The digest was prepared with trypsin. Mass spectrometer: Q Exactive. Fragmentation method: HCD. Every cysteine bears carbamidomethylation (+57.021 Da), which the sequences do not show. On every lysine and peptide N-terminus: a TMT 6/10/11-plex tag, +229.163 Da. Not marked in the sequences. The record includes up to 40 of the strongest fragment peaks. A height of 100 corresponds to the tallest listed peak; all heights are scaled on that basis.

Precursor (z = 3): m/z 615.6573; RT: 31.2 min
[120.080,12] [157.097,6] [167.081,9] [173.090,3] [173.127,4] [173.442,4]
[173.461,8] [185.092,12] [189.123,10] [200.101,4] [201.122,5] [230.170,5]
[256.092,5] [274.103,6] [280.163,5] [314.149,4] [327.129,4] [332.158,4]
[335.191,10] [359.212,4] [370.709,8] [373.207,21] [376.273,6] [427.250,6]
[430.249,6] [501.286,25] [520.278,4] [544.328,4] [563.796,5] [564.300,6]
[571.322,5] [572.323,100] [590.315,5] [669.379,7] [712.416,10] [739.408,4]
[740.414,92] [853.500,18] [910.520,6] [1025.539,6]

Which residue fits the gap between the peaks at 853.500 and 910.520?
Here the gap is 57.020, a match for glycine (G) with its residue mass of 57.021.

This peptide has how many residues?
Peptide length = 17 residues.

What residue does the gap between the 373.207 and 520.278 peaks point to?
Measured gap 147.071 versus residue mass 147.068: a match to phenylalanine (F).

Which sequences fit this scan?
EAAAPAIGDTAQFPSLG
ID confidence: 99%

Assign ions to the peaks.
  120.08 F immonium
  157.10 int PS-CO
  167.08 int PS-H2O
  173.09 int TA
  173.13 int SL-CO
  185.09 int PS
  189.12 y2
  200.10 int AQ
  201.12 int SL
  230.17 intact tag
  256.09 int GDT-H2O
  274.10 int GDT
  314.15 int FPS-H2O
  332.16 int FPS
  359.21 b1
  373.21 y4
  430.25 b2
  501.29 b3
  520.28 y5
  544.33 a4
  572.32 b4
  669.38 b5
  712.42 a6
  740.41 b6
  853.50 b7
  910.52 b8
  1025.54 b9

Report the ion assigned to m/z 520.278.
The annotation at m/z 520.278 is y5, which stands for the last 5 residues (FPSLG), charge 1+.